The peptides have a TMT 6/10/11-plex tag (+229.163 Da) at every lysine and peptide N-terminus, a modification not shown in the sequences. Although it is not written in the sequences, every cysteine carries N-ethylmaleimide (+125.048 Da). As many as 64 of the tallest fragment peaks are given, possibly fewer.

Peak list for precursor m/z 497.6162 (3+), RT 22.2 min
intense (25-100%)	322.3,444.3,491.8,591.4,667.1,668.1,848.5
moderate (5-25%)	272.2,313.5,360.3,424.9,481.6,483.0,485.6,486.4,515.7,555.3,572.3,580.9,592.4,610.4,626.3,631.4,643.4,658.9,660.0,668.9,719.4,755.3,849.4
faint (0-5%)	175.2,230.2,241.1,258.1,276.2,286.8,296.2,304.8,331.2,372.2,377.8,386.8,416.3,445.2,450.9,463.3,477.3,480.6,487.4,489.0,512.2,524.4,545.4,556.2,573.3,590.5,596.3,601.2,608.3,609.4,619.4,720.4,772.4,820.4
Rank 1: TLFQEAGSRPR (prob. 0.99)
PTMs: only the fixed ones
Formula: C62[13C]4H108N19[15N]O19
Theoretical neutral mass: 1489.8204 Da
Mass error: +4.3 ppm
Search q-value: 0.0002
Protein: Low-density lipoprotein receptor (Ldlr, P35951)
Location: 510-520
Protein's organism: Mus musculus
Measured neutral mass: 1489.827 Da
Annotated peaks: 175.2 = y1; 272.2 = y2; 286.8 = y5++; 322.3 = y6++; 331.2 = b1; 424.9 = b5++; 444.3 = b2; 445.2 = b2 isotope; 491.8 = precursor-H2O+++; 524.4 = y9++; 555.3 = y5-NH3; 556.2 = y5-NH3 isotope; 572.3 = y5; 580.9 = y10++; 591.4 = b3; 592.4 = b3 isotope; 610.4 = b9++; 643.4 = y6; 658.9 = b10++; 719.4 = b4; 720.4 = b4 isotope; 755.3 = y7-NH3; 772.4 = y7; 848.5 = b5; 849.4 = b5 isotope

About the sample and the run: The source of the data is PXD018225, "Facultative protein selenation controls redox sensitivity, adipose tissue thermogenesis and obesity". Sample: Mus musculus. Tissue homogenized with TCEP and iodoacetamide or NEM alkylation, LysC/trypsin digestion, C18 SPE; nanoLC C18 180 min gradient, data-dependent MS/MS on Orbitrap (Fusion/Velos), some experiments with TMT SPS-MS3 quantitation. The proteins underwent trypsin digestion. Precursors were fragmented using CID; instrument: LTQ Orbitrap Velos. Low-resolution MS/MS; allow 0.5 m/z on fragment masses.